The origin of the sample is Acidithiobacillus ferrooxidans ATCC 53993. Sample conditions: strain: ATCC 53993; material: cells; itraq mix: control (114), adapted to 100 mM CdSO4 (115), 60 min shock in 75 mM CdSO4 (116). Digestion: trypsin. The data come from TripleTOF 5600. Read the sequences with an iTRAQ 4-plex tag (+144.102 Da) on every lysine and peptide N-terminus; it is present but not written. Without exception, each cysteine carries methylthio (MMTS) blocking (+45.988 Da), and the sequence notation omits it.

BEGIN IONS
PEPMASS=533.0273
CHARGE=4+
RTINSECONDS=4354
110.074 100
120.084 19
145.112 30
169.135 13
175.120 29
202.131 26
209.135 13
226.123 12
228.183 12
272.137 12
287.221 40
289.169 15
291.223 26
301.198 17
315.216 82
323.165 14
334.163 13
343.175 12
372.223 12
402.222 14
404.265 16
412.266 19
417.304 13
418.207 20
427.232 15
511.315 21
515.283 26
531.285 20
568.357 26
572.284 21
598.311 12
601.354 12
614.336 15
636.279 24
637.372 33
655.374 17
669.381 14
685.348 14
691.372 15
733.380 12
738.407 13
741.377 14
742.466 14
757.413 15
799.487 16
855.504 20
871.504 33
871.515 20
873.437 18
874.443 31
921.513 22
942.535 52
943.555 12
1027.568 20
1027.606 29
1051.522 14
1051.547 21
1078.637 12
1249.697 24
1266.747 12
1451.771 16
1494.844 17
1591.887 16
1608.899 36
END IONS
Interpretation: KPVEEAHLGM(+15.99)AMLENR
Match probability: 55%
Lower-ranked matches: KPVEEAHLGMAM(+15.99)LENR, 40%
Positional isomers that this scan does not fully resolve.
From protein: Phosphate-binding protein PstS (pstS, A0A2W1JZK2)
Position in protein: 241-256
Ion assignments under the best match: imm H (110.074), y1 (175.120), y2-NH3 (272.137), b1 (417.304), y3 (418.207), y4 (531.285), y6 (733.380), b4 (742.466), b5 (871.515), b6 (942.535), b9 (1249.697)